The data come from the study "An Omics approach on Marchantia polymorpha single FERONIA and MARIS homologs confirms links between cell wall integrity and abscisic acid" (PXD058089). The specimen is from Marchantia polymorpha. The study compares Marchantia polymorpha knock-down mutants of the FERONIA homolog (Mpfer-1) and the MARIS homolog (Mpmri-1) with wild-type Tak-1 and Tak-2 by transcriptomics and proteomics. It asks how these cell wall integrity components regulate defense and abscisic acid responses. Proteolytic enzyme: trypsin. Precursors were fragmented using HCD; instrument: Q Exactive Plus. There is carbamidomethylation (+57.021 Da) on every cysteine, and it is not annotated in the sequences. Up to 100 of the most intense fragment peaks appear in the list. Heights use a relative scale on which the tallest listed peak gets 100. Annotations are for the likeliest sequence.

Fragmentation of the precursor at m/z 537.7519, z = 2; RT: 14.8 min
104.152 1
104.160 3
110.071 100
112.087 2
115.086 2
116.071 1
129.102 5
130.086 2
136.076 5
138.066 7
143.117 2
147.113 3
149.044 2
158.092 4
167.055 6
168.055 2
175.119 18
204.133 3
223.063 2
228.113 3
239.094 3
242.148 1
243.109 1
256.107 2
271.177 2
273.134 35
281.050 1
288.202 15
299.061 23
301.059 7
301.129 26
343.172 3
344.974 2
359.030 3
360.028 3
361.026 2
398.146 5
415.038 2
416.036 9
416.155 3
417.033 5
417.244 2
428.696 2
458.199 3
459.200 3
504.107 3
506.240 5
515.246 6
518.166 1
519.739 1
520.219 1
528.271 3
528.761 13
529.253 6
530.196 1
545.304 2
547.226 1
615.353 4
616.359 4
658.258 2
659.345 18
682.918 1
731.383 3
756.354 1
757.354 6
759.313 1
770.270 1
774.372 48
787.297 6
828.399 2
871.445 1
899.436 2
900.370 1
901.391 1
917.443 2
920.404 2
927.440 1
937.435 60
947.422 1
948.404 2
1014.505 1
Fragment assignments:
ion	m/z
y1 +R	175.12
y2 +L	288.20
y3 +E	417.24
y4 +Q	545.30
y5 +N	659.35
y6 +D	774.37
y7 +Y	937.44
b2 +HY	301.13
b3 +D	416.16
b4 +N	530.20
b5 +Q	658.26
b6 +E	787.30
y1-NH3	158.09
y2-NH3	271.18
y4-NH3	528.27
y7-NH3	920.40
b3-H2O	398.15
b6-NH3	770.27
a2	273.13
int. NQ	243.11
Imm-H	110.07
Imm-R-NH3	112.09
Imm-Y	136.08
Best candidate: HYDNQELR (prob. 99%)
Mods: none
Calculated monoisotopic mass: 1073.4890 Da
Error: +0.2 ppm
Share of listed intensity explained: 66%
Cleavages seen: 7 of 7
Measured neutral mass: 1073.489 Da
Order taken from the database: none